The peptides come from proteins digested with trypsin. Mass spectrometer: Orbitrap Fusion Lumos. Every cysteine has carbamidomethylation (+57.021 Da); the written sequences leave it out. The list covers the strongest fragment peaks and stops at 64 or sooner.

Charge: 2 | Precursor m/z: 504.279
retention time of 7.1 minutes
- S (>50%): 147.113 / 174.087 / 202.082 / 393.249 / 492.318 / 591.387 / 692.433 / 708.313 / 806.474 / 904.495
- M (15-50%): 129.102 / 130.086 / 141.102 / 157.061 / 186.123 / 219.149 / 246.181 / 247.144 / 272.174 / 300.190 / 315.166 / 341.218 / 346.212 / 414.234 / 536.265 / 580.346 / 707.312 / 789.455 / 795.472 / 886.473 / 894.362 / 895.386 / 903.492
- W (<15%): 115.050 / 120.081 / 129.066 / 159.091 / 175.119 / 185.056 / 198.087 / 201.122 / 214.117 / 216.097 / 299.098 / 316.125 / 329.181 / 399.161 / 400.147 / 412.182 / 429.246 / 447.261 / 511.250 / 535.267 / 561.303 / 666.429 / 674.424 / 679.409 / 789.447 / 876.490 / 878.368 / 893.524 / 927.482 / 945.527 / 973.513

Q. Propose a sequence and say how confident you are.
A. NSNTVVFVK
Certainty: near certain, 99%
Competing matches: none close

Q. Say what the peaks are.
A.
m/z 492.318: y4
m/z 393.249: y3
m/z 806.474: y7
m/z 174.087: a2
m/z 692.433: y6
m/z 147.113: y1
m/z 202.082: b2
m/z 591.387: y5
m/z 246.181: y2
m/z 300.190: int(TVV)
m/z 130.086: y1-NH3
m/z 129.102: y1-H2O
m/z 247.144: int(VF)
m/z 346.212: int(VVF)
m/z 414.234: int(NTVV)
m/z 315.166: int(NTV)
m/z 219.149: int(VF-CO)
m/z 216.097: int(NT)
m/z 789.447: y7-NH3
m/z 185.056: b2-NH3
m/z 120.081: immonium F
m/z 198.087: int(NT-H2O)
m/z 447.261: y8^2
m/z 201.122: int(TV)
m/z 299.098: b3-NH3
m/z 400.147: b4-NH3
m/z 674.424: y6-H2O
m/z 399.161: b4-H2O
m/z 316.125: b3